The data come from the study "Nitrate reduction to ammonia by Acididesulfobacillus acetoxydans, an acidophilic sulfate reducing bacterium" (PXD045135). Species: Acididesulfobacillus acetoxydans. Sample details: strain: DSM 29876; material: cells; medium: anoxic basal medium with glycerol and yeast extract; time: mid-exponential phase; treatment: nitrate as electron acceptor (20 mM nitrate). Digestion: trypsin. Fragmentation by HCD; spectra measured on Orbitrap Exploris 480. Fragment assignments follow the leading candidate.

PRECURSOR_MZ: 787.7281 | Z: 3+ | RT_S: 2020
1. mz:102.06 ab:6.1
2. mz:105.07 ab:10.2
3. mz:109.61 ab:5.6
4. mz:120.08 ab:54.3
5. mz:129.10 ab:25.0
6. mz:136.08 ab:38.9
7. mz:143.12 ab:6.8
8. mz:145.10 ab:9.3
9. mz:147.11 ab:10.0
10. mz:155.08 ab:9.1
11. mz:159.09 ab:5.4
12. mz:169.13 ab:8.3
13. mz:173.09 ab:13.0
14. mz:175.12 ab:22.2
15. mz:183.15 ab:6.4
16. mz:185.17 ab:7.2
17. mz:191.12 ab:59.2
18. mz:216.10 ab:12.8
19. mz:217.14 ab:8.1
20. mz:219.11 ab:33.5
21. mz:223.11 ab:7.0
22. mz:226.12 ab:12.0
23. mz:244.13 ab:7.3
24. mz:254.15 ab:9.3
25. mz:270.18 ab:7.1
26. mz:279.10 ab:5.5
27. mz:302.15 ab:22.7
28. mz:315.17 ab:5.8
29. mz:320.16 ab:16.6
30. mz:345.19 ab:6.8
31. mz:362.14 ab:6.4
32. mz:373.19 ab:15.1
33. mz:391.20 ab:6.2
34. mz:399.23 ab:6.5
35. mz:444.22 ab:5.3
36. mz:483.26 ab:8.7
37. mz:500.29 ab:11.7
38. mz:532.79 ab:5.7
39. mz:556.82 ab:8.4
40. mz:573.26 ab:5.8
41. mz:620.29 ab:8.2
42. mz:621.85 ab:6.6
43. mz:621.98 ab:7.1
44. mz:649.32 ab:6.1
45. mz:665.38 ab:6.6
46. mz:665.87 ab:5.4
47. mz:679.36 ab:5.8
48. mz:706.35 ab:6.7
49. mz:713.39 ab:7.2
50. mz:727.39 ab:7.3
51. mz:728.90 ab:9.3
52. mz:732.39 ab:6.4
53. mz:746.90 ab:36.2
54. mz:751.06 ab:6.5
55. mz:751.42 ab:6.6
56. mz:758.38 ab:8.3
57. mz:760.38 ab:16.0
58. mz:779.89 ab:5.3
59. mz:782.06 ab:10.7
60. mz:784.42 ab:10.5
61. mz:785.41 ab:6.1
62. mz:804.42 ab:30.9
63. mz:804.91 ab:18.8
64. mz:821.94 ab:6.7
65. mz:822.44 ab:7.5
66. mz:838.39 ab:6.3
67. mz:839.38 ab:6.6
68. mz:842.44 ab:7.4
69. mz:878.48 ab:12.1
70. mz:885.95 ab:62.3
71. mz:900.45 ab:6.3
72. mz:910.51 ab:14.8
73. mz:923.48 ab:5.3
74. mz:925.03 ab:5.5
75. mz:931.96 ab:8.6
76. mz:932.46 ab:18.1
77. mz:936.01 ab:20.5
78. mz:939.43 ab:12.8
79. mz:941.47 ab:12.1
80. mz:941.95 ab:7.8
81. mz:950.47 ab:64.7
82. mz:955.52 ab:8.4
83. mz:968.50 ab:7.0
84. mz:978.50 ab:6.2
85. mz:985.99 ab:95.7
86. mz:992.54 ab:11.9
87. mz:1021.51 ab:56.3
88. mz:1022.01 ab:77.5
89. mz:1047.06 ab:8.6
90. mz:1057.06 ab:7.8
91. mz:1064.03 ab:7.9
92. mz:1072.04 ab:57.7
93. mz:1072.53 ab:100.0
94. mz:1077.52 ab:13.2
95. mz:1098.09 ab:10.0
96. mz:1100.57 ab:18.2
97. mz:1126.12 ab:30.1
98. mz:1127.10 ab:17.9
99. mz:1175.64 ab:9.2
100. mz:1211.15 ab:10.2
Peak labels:
mz,ion
175.12,y1+
500.29,y4+
713.39,y6+
842.44,y7+
955.52,y8+
665.38,y11++
746.90,y12++
804.42,y13++
885.95,y14++
950.47,y15++
985.99,y16++
1021.51,y17++
1072.04,y18++
219.11,b2+
320.16,b3+
391.20,b4+
483.26,y4-NH3+
941.47,y15-H2O++
941.95,y15-NH3++
302.15,b3-H2O+
373.19,b4-H2O+
444.22,b5-H2O+
573.26,b6-H2O+
191.12,a2+
782.06,prec-NH3+++
145.10,internal TA-CO
155.08,internal TA-H2O
173.09,internal TA
226.12,internal TAA-H2O
244.13,internal TAA
279.10,internal YD
102.06,imm E
120.08,imm F
136.08,imm Y
1022.01,y17++ iso1
Sequence: AFTAAEYDYFARLENVPVER
ID confidence: secure, 99%
Mods: none
Intensity explained: 56%
Bond coverage: 13 of 19
Organism: Acididesulfobacillus acetoxydans
Neutral mass: 2360.162 Da
Stretches of unproven order: A1-F2, F10-R12, N15-V16, P17-E19